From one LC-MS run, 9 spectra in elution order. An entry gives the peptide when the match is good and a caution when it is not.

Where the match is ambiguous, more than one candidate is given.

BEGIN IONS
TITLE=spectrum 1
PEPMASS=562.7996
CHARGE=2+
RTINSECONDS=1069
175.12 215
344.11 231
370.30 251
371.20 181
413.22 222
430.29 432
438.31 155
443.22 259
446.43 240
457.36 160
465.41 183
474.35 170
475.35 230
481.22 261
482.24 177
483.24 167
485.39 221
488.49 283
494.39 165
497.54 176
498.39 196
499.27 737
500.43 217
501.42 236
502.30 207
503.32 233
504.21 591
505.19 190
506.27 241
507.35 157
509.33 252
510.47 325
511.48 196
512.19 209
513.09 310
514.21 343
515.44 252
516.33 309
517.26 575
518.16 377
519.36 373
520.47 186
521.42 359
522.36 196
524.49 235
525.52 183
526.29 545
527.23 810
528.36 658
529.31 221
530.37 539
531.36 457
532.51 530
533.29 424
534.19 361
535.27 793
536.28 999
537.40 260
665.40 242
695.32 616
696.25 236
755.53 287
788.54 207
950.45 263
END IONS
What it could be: {"SQQVHDVRR": "50%"}
Peak annotations: 175.12 y1 +R, 430.29 y3 +VR, 344.11 b3 +SQQ, 443.22 b4 +V, 695.32 b6 +HD, 950.45 b8 +VR, 413.22 y3-NH3, 696.25 b6 M+1

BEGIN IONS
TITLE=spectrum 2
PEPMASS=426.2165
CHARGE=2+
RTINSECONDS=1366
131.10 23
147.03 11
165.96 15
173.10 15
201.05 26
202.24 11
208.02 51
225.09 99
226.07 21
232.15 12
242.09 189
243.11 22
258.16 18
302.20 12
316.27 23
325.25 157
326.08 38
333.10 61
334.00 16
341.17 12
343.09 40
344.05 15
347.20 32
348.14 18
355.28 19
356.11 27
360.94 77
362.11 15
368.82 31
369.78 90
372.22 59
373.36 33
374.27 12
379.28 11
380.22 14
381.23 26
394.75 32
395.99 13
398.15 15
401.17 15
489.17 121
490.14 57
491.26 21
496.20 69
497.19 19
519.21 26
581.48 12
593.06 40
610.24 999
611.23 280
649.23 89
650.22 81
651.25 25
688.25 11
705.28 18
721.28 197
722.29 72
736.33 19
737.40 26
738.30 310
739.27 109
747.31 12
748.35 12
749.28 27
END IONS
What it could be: {"IQNYGEK": "75%"}
Peak annotations: 333.10 y3 +GEK, 496.20 y4 +Y, 610.24 y5 +N, 738.30 y6 +Q, 369.78 y6++, 242.09 b2 +IQ, 356.11 b3 +N, 519.21 b4 +Y, 721.28 y6-NH3, 225.09 b2-NH3, 497.19 y4 M+1, 611.23 y5 M+1, 722.29 y6-NH3 M+1, 739.27 y6 M+1

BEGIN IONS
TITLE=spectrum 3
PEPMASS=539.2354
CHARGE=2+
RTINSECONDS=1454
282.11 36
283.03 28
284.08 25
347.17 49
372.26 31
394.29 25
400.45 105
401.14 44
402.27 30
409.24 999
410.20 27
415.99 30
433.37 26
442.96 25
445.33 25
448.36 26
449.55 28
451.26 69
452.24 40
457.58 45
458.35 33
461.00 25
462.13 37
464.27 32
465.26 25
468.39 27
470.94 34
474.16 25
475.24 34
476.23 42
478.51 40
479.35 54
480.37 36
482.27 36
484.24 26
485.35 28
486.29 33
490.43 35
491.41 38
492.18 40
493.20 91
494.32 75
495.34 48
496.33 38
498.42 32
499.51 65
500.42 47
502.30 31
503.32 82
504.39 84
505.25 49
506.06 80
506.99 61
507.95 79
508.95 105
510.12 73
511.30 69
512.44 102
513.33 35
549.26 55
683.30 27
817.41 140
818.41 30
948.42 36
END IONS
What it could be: {"EMPGNSDTAR": "75%"}
Peak annotations: 347.17 y3 +TAR, 462.13 y4 +D, 549.26 y5 +S, 817.41 y8 +PGN, 409.24 y8++, 948.42 y9 +M, 400.45 y8-H2O++, 818.41 y8 M+1

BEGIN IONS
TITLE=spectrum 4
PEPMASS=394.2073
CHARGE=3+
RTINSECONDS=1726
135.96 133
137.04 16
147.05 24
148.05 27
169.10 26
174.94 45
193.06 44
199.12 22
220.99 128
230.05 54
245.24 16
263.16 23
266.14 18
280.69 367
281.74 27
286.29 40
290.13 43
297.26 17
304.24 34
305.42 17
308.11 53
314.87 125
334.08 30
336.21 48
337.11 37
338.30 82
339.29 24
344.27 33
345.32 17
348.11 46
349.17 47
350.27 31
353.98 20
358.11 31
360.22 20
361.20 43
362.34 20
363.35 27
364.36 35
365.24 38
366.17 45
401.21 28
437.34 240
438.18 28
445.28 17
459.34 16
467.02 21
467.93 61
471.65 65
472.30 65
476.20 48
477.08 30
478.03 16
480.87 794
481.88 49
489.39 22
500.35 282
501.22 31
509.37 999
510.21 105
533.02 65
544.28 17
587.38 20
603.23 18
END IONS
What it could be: {"YGSVVDAASRR": "95%"}
Formula: C49H81N17O17
Residues whose order the peaks leave open: A7-R10
Peak annotations: 174.94 y1 +R, 280.69 y5++, 338.30 y6++ +D, 437.34 y8++ +VV, 480.87 y9++ +S, 509.37 y10++ +G, 220.99 b2 +YG, 308.11 b3 +S, 314.87 y9-H2O+++, 500.35 y10-H2O++, 193.06 a2, 135.96 Y immonium

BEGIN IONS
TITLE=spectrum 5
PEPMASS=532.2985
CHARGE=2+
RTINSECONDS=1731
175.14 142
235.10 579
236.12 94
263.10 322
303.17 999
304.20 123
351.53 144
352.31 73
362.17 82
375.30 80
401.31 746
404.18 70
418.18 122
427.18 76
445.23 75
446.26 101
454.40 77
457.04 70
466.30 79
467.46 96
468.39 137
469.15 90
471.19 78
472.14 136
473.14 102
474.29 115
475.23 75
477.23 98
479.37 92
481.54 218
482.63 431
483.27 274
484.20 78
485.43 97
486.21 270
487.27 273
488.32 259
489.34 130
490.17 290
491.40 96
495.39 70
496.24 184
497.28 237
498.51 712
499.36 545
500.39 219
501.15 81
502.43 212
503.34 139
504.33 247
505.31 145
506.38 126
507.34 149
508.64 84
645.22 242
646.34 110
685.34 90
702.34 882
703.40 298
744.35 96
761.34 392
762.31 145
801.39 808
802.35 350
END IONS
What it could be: {"VYVGNIDKR": "98%"}
Formula: C47H78N14O14
Protein's organism: Trypanosoma cruzi
Residues whose order the peaks leave open: N5-I6
Peak annotations: 175.14 y1 +R, 303.17 y2 +K, 418.18 y3 +D, 645.22 y5 +NI, 702.34 y6 +G, 801.39 y7 +V, 401.31 y7++, 482.63 y8++ +Y, 263.10 b2 +VY, 362.17 b3 +V, 761.34 b7, 445.23 b8++ +K, 685.34 y6-NH3, 744.35 b7-NH3, 235.10 a2, 703.40 y6 M+1, 762.31 b7 M+1, 802.35 y7 M+1

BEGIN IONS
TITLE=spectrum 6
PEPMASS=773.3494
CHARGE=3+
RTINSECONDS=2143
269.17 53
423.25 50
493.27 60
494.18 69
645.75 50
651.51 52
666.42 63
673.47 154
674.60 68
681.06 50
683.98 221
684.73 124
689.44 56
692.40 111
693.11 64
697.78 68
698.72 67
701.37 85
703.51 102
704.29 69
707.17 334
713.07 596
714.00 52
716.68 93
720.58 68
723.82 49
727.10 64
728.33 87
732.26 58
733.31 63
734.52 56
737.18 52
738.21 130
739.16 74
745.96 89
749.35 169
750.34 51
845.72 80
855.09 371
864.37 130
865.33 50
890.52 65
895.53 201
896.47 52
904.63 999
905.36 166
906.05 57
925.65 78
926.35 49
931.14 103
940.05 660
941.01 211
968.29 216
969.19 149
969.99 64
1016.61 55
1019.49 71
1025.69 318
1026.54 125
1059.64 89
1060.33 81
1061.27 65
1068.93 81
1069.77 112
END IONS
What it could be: {"YNRAEDDKESHSLYVAGNSY": "99%"}
Formula: C99H144N28O37
Residues whose order the peaks leave open: Y1-D6, K8-H11, L13-Y14
Peak annotations: 269.17 y2 +SY, 728.33 y13++, 749.35 b6, 864.37 b7 +D, 673.47 b11++, 716.68 b12++ +S, 855.09 b14++ +LY, 904.63 b15++ +V, 940.05 b16++ +A, 968.29 b17++ +G, 1025.69 b18++ +N, 713.07 b19+++ +S, 493.27 y5-H2O, 494.18 y5-NH3, 732.26 b6-NH3, 895.53 b15-H2O++, 931.14 b16-H2O++, 1068.93 b19++ or y19-H2O++, 750.34 b6 M+1, 865.33 b7 M+1

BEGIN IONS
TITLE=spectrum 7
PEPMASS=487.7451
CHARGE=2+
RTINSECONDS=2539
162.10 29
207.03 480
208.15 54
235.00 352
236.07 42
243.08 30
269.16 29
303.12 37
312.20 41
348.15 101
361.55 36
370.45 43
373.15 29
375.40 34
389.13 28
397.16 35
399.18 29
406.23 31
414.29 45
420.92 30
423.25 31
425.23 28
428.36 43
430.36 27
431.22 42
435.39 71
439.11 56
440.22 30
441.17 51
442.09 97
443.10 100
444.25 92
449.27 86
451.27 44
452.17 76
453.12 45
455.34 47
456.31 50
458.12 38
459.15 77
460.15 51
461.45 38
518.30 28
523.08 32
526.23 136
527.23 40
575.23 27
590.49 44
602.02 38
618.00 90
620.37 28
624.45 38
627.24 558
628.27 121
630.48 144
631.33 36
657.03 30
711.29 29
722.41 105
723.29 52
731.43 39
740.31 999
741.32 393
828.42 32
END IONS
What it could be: {"SFLTSYEK": "95%"}
Formula: C45H67N9O15
Protein's organism: Trypanosoma cruzi
Residues whose order the peaks leave open: S1-F2, Y6-E7
Peak annotations: 439.11 y3 +YEK, 526.23 y4 +S, 627.24 y5 +T, 740.31 y6 +L, 235.00 b2 +SF, 348.15 b3 +L, 449.27 b4 +T, 828.42 b7 +SYE, 722.41 y6-H2O, 431.22 b4-H2O, 518.30 b5-H2O, 207.03 a2, 527.23 y4 M+1, 628.27 y5 M+1, 741.32 y6 M+1

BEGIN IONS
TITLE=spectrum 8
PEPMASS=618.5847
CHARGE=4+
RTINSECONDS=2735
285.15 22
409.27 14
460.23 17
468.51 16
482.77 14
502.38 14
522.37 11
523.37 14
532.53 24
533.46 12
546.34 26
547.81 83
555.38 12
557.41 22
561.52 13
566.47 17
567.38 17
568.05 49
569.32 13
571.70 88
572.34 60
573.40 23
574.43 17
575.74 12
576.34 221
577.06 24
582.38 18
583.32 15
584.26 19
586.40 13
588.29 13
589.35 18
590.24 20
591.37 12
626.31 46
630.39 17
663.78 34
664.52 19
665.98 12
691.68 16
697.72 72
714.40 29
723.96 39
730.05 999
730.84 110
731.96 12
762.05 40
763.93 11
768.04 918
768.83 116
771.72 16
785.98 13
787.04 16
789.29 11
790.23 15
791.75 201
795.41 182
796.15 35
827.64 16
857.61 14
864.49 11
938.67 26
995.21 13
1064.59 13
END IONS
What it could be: {"VANPTLGGGDRPTHIQNLPAIAMK": "95%"}
Formula: C107H179N33O32S
Protein's organism: Trypanosoma cruzi
Residues whose order the peaks leave open: G7-D10, R11-K24
Peak annotations: 795.41 y14++, 938.67 y18++, 626.31 y18+++, 663.78 y19+++ +L, 697.72 y20+++ +T, 730.05 y21+++ +P, 768.04 y22+++ +N, 791.75 y23+++ +A, 285.15 b3 +VAN

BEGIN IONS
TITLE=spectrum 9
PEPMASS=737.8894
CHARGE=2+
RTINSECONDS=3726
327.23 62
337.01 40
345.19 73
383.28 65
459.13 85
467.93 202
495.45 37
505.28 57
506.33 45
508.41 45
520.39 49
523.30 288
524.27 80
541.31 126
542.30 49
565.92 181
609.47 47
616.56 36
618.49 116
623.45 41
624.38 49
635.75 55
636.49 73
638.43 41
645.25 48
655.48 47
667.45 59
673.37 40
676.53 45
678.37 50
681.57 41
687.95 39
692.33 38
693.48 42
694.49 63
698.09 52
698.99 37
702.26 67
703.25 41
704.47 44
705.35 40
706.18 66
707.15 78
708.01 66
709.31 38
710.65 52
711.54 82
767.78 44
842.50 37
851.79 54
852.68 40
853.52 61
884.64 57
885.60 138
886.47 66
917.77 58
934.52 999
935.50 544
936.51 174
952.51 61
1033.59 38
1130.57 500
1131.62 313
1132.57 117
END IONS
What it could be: {"ADGTPVPIGFTIMR": "99%"}
Formula: C66H107N17O19S
Protein's organism: Trypanosoma cruzi
Residues whose order the peaks leave open: A1-T4, I8-G9, T11-R14
Peak annotations: 520.39 y4, 667.45 y5 +F, 934.52 y8 +PIG, 467.93 y8++, 1033.59 y9 +V, 1130.57 y10 +P, 565.92 y10++, 345.19 b4, 541.31 b6 +PV, 638.43 b7 +P, 327.23 b4-H2O, 523.30 b6-H2O, 524.27 b6-H2O M+1, 542.30 b6 M+1, 935.50 y8 M+1, 1131.62 y10 M+1

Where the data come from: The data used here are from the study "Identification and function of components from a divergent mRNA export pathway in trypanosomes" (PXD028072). Material from Trypanosoma cruzi Dm28c was analysed. Conditions of this sample: strain: Dm28c; treatment: pull-down bait TcSub2. Digested with trypsin. Measurements were performed with LTQ Orbitrap XL ETD as the instrument. Low-resolution MS/MS; allow 0.5 m/z on fragment masses.